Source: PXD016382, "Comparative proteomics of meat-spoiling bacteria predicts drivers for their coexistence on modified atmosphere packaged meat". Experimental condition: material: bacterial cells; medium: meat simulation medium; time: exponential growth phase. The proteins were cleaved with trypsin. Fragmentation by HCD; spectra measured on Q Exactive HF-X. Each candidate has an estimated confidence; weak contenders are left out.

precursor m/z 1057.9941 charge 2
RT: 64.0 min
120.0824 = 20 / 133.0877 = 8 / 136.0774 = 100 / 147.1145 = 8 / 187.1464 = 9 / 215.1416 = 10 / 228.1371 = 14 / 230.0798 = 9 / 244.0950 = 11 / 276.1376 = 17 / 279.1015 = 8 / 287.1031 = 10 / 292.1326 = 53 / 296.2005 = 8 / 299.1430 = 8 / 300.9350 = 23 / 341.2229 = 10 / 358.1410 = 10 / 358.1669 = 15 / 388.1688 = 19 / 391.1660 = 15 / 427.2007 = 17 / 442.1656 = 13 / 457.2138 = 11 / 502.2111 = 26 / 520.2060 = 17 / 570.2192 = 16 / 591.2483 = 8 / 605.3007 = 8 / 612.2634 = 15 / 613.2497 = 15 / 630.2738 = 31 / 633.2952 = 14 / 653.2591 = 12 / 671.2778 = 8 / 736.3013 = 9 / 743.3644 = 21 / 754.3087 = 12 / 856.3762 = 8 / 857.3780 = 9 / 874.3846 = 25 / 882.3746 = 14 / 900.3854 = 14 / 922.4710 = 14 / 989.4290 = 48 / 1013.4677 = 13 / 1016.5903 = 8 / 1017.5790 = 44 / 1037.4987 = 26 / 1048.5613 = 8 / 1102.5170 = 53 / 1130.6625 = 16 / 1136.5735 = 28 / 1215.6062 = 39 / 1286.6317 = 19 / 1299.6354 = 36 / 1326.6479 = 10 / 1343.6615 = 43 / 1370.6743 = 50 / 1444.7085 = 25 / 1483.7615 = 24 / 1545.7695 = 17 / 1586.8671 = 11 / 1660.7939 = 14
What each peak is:
y3 +HTM: 388.1688
y4 +N: 502.2111
y5 +Q: 630.2738
y6 +I: 743.3644
y7 +M: 874.3846
y8 +D: 989.4290
y9 +L: 1102.5170
y10 +L: 1215.6062
y11 +A: 1286.6317
y12 +G: 1343.6615
y13 +T: 1444.7085
y14 +T: 1545.7695
y15 +D: 1660.7939
b3 +AGY: 292.1326
b5 +YD: 570.2192
b6 +T: 671.2778
b9 +TGA: 900.3854
b10 +L: 1013.4677
y5-H2O: 612.2634
y5-NH3: 613.2497
y7-H2O: 856.3762
y7-NH3: 857.3780
y12-NH3: 1326.6479
b6-H2O: 653.2591
b7-H2O: 754.3087
b9-H2O: 882.3746
int YD: 279.1015
int YYD: 442.1656
imm(Y): 136.0774
Possible peptides:
1) AGYYDTTGALLDMIQNHTM (very strong)
PTMs: none
Monoisotopic mass: 2113.9449 Da
Error: +13.6 ppm
Residues whose order the peaks leave open: A1-Y3, H17-M19